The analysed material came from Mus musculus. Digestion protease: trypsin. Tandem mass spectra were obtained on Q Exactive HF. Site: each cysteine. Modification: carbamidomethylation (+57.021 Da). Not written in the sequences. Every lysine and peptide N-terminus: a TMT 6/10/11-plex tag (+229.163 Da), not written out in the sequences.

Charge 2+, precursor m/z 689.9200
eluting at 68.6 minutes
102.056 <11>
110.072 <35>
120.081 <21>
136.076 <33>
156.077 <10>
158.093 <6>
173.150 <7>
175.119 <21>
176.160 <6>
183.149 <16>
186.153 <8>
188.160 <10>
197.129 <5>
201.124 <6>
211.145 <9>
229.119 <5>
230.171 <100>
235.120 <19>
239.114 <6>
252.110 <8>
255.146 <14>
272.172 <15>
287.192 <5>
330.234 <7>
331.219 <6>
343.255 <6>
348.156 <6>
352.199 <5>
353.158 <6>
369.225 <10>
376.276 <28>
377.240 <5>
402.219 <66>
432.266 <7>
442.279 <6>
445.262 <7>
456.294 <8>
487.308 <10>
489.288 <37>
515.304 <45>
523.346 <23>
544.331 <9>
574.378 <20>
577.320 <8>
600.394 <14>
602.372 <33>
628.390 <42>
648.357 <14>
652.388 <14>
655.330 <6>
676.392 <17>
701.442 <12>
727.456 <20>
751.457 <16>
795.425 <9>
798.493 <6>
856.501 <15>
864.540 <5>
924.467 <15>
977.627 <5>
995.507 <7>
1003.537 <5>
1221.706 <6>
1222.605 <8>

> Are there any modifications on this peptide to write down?
Nope.

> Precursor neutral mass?
It comes to 1377.825 Da, via (m/z − 1.00728) × 2.

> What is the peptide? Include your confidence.
GDLIVEFK, probability 90%

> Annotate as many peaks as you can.
102.056 imm(E) | 120.081 imm(F) | 230.171 whole tag | 287.192 b1 | 376.276 y1 | 402.219 b2 | 487.308 a3 | 515.304 b3 | 523.346 y2 | 600.394 a4 | 628.390 b4 | 652.388 y3 | 727.456 b5 | 751.457 y4 | 856.501 b6 | 864.540 y5 | 977.627 y6

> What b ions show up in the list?
b1, b2, b3, b4, b5 and b6.

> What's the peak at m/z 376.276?
The signal at m/z 376.276 corresponds to y1, namely the last residue (K), charge 1+.

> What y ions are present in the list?
y1, y2, y3, y4, y5 and y6.